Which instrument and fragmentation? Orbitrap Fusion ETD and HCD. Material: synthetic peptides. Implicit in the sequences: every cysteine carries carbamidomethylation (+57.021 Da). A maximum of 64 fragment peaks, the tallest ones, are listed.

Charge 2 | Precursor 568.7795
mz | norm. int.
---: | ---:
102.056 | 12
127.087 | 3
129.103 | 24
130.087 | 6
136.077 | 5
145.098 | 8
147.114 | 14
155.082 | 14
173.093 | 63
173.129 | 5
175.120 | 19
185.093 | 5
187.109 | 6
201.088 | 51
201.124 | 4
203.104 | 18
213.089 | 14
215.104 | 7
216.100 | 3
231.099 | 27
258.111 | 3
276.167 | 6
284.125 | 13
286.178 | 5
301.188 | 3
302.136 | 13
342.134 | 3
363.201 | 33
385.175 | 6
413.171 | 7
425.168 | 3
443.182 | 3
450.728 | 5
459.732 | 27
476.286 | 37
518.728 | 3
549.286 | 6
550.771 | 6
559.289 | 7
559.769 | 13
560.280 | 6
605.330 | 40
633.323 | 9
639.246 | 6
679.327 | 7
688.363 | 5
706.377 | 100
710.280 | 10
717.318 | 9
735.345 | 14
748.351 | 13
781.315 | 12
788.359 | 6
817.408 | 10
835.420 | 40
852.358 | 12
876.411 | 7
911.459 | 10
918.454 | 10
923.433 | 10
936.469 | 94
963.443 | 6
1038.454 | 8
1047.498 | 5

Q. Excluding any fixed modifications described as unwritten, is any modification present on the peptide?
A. Negative.

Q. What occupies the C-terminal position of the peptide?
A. Arginine, symbol R.

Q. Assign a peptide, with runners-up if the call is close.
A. AETETEISTR (secure)

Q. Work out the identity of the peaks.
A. 102.056 [immonium E], 173.093 [a2], 173.129 [internal IS-28], 175.120 [y1], 201.088 [b2], 201.124 [internal IS], 203.104 [internal ET-28], 213.089 [internal ET-18], 231.099 [internal ET], 276.167 [y2], 284.125 [b3-18], 302.136 [b3], 363.201 [y3], 413.171 [b4-18], 459.732 [y8-18^2], 476.286 [y4], 559.769 [parent-18^2], 560.280 [parent-18^2 M+1], 605.330 [y5], 688.363 [y6-18], 706.377 [y6], 817.408 [y7-18], 835.420 [y7], 918.454 [y8-18], 936.469 [y8], 1047.498 [y9-18]

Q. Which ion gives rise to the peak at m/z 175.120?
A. Ion y1 is the peak at m/z 175.120: the last residue (R), charge 1+.

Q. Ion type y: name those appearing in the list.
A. y1, y2, y3, y4, y5, y6, y7 and y8.

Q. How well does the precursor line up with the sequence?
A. A theoretical m/z of 568.7751 puts the error at +7.7 ppm.

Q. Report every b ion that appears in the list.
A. b2 and b3.